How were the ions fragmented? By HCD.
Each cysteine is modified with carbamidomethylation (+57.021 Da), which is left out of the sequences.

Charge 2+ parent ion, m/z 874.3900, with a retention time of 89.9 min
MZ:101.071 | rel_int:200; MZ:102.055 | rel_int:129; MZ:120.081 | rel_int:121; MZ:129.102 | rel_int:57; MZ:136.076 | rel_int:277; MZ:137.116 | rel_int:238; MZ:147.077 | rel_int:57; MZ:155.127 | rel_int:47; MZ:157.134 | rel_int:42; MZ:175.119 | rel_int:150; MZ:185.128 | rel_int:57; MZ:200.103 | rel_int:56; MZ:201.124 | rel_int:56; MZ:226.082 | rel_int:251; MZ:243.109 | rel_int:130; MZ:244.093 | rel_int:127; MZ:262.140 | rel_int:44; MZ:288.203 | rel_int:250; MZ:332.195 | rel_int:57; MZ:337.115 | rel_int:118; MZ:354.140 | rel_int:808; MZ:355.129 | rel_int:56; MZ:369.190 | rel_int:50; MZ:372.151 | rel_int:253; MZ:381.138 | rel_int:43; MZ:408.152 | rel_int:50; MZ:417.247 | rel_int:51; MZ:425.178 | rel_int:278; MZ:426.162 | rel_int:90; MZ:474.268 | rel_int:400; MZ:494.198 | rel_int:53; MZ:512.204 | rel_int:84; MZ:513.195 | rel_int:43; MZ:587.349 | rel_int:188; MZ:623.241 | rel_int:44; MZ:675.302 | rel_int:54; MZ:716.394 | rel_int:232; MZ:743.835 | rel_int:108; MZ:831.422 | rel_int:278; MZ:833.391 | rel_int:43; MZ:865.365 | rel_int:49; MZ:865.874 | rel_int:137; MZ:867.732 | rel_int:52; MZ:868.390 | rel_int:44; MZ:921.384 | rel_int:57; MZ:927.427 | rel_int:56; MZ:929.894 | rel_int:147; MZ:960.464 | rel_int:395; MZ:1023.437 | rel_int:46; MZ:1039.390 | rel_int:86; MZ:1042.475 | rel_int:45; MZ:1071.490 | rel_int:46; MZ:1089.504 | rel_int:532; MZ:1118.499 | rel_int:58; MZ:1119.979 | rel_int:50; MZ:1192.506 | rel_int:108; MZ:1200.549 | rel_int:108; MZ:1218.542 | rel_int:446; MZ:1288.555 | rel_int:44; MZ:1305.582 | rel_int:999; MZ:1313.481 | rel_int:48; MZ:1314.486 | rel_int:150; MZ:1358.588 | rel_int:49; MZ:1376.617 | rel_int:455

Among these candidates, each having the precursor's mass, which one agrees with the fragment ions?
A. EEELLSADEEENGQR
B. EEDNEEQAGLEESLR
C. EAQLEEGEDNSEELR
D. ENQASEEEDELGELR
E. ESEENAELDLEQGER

D = ENQASEEEDELGELR.

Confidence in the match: confident, 99%
Ions assigned: 1305.58 = y11, 354.14 = b3-H2O, 1089.50 = y9, 1376.62 = y12, 1218.54 = y10, 474.27 = y4, 960.46 = y8, 425.18 = b4-H2O, 831.42 = y7, 372.15 = b3, 226.08 = b2-H2O, 288.20 = y2, 716.39 = y6, 101.07 = imm. Q, 587.35 = y5, 175.12 = y1, 1314.49 = b12-NH3, 865.87 = p-NH3^2+, 243.11 = internal NQ, 102.06 = a1, 244.09 = b2, 1200.55 = y10-H2O, 743.84 = y13-H2O^2+, 426.16 = b4-NH3, 355.13 = b3-NH3, 200.10 = internal QA, 417.25 = y3, 1071.49 = y9-H2O, 1288.56 = y11-NH3, 513.20 = b5-NH3